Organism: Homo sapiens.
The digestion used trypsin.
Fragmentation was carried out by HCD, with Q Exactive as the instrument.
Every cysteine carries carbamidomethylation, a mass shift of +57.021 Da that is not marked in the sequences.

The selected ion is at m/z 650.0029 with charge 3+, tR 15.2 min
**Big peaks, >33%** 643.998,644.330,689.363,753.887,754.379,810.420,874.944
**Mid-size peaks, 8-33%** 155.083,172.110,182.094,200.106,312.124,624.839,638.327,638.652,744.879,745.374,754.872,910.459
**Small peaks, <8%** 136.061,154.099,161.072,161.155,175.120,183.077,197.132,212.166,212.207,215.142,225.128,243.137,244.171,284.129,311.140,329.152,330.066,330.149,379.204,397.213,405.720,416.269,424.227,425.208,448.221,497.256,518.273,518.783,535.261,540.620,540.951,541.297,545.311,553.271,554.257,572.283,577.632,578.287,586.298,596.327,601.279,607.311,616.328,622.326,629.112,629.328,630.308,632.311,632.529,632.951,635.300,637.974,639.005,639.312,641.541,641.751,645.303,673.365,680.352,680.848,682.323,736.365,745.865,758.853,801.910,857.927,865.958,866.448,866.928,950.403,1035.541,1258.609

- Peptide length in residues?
  16 amino acid residues.

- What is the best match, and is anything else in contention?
  QAELEEGRPQHQEQLR
Match confidence: confident

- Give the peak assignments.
  175.120: y1 | 416.269: y3 | 545.311: y4 | 673.365: y5 | 810.420: y6 | 405.720: y6++ | 1035.541: y8 | 518.273: y8++ | 596.327: y9++ | 624.839: y10++ | 689.363: y11++ | 753.887: y12++ | 540.620: y13+++ | 874.944: y14++ | 910.459: y15++ | 607.311: y15+++ | 200.106: b2 | 329.152: b3 | 638.327: b11++ | 397.213: y6-NH3++ | 616.328: y10-NH3++ | 680.352: y11-H2O++ | 680.848: y11-NH3++ | 744.879: y12-H2O++ | 745.374: y12-NH3++ | 801.910: y13-NH3++ | 865.958: y14-H2O++ | 866.448: y14-NH3++ | 182.094: b2-H2O | 183.077: b2-NH3 | 311.140: b3-H2O | 312.124: b3-NH3 | 424.227: b4-H2O | 425.208: b4-NH3 | 553.271: b5-H2O | 554.257: b5-NH3 | 682.323: b6-H2O | 448.221: b8-H2O++ | 1258.609: b11-NH3 | 172.110: a2 | 643.998: precursor-H2O+++ | 644.330: precursor-NH3+++ | 215.142: int(EL-CO) | 243.137: int(EL) | 540.951: y13+++ M+1